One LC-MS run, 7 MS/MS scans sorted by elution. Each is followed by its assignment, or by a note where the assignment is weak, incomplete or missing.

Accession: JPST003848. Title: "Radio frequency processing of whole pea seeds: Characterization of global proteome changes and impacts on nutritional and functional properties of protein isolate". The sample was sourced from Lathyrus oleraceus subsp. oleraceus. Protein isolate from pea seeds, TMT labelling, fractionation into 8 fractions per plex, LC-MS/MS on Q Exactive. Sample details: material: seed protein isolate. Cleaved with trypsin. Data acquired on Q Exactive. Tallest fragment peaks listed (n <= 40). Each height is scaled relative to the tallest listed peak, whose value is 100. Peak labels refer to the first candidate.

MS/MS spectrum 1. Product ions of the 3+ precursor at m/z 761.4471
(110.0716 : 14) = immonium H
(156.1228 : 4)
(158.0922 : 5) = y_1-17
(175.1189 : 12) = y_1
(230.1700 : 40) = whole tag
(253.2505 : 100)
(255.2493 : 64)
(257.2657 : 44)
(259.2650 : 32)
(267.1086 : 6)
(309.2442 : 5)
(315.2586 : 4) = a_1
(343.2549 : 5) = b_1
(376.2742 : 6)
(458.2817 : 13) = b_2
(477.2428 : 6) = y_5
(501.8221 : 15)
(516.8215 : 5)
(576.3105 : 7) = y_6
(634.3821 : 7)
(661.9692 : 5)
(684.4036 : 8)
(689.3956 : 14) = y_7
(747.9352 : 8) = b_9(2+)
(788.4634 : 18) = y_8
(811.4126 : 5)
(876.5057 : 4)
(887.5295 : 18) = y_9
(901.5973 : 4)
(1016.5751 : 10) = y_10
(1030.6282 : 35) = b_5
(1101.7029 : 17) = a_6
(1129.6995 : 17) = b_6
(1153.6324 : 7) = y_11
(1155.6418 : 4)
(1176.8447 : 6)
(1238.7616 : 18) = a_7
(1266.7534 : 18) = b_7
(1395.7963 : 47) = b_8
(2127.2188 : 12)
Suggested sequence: [TMT6plex]-IDK[TMT6plex]SQVHEVVLVGGSTR (99%)
Calculated mass: 2281.3160 Da
Precursor mass error: +1.5 ppm
Explained intensity: 50%

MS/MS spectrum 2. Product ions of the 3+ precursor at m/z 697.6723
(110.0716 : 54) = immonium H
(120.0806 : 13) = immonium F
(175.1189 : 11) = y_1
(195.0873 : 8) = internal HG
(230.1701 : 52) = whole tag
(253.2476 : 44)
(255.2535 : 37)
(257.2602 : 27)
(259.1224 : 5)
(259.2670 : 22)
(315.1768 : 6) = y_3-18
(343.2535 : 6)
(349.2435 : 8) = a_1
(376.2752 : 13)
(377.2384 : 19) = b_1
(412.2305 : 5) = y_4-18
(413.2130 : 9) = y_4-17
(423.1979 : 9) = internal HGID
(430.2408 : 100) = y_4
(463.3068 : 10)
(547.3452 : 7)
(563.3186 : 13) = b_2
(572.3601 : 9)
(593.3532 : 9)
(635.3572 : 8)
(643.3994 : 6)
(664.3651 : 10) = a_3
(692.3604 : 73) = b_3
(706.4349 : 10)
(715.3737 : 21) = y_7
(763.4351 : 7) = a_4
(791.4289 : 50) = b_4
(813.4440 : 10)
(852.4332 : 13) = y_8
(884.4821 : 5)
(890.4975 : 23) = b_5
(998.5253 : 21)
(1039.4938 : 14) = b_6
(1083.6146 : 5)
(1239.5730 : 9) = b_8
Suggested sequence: [+229.1629]-FWEVVC[+45.9877]AEHGIDPTGR (90%)

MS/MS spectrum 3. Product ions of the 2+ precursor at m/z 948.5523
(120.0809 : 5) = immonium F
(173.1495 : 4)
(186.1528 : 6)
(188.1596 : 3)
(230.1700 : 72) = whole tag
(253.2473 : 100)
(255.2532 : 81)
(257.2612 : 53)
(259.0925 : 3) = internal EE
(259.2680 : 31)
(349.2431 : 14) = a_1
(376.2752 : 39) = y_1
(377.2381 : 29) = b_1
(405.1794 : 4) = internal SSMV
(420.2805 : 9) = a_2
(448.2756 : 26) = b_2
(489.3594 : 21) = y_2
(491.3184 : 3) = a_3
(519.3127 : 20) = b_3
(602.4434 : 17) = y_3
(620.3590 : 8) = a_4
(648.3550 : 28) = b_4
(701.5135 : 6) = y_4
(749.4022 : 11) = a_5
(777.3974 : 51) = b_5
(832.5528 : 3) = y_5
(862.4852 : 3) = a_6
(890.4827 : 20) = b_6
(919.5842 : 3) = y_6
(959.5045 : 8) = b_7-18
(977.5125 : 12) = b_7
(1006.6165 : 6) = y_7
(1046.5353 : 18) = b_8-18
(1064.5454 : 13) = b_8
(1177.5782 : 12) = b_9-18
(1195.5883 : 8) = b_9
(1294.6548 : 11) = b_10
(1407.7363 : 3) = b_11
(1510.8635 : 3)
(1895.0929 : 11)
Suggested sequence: [TMT6plex]-FAAEEISSMVLIK[TMT6plex] (99%)
Calculated mass: 1895.0844 Da
Precursor mass error: +3.0 ppm
Explained intensity: 62%

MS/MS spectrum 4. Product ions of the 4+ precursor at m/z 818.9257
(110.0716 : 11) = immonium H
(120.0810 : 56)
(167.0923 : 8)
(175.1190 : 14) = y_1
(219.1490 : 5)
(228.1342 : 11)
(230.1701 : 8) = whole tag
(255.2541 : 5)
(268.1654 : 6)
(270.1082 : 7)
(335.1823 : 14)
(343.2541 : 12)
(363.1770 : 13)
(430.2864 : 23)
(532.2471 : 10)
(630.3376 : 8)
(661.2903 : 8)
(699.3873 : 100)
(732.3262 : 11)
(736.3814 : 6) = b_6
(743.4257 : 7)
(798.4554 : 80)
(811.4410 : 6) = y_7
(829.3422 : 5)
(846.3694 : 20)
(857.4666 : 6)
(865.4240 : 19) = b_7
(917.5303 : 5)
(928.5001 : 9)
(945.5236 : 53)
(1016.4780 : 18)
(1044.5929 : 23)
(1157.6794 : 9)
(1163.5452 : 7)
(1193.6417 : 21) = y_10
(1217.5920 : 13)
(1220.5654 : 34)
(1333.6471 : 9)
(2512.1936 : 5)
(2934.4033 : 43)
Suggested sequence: [TMT6plex]-GGAYTGEISAEM[Oxidation]LVNLDIPWVILGHSER (60%)

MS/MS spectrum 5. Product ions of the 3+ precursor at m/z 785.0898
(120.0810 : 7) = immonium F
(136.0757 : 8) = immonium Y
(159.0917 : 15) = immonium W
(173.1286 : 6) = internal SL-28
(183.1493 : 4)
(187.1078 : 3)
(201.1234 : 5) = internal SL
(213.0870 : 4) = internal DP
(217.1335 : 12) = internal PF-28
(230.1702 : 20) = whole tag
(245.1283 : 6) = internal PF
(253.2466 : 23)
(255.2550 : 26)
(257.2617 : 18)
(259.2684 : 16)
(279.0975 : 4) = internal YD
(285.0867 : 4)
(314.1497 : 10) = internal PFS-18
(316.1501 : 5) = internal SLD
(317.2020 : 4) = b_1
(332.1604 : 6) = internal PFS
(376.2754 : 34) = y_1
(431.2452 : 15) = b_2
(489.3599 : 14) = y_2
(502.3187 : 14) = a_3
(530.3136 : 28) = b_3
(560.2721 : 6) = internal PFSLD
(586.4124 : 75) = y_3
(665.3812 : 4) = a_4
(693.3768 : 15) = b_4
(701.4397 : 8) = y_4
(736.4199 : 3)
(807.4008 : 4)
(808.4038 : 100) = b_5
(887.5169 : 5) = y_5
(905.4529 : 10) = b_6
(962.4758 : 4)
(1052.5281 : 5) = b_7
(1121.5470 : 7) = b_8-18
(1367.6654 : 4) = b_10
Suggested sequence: [TMT6plex]-SNVYDPFSLDVWDPLK[TMT6plex] (99%)
Calculated mass: 2352.2407 Da
Precursor mass error: +2.9 ppm
Explained intensity: 81%

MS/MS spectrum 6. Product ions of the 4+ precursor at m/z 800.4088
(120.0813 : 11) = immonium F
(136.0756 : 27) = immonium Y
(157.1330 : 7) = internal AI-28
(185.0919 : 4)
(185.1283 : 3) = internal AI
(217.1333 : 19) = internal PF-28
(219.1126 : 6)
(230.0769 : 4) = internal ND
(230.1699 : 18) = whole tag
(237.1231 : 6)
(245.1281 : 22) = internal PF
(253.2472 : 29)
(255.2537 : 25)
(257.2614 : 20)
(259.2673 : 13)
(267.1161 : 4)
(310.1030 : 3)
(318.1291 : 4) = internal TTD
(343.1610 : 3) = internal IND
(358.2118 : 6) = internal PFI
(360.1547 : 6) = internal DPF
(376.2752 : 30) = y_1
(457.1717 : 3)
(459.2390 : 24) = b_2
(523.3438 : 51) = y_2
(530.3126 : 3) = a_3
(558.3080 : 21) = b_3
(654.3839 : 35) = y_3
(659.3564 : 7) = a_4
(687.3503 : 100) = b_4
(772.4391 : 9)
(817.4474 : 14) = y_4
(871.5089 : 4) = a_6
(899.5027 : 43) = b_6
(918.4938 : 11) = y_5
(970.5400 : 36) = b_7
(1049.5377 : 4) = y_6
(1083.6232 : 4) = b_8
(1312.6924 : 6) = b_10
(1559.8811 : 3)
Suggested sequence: [TMT6plex]-NDVELVAINDPFITTDYMTYMFK[TMT6plex] (99%)
Calculated mass: 3197.6071 Da
Precursor mass error: -0.3 ppm
Explained intensity: 81%

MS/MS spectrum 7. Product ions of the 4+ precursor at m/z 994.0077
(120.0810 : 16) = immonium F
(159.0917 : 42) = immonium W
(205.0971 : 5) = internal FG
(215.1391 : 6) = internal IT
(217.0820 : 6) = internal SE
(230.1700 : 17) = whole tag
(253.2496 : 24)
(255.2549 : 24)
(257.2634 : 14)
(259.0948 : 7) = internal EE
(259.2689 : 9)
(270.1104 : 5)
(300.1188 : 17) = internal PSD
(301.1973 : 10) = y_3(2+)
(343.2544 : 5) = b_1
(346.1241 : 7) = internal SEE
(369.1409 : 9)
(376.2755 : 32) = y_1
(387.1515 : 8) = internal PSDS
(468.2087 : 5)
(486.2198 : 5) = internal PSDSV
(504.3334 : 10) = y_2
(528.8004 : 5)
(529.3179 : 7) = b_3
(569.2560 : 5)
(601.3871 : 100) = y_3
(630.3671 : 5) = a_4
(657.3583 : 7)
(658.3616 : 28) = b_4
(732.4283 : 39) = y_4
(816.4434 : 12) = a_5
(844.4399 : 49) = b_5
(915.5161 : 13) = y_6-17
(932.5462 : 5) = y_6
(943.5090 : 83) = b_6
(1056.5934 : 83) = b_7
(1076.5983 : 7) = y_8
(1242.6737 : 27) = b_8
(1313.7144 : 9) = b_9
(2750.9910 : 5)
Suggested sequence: [TMT6plex]-LGEEWVLWASEEFGFITPSDSVSTGSSIMPQK[TMT6plex] (90%)
Calculated mass: 3971.9909 Da
Precursor mass error: +2.7 ppm
Explained intensity: 85%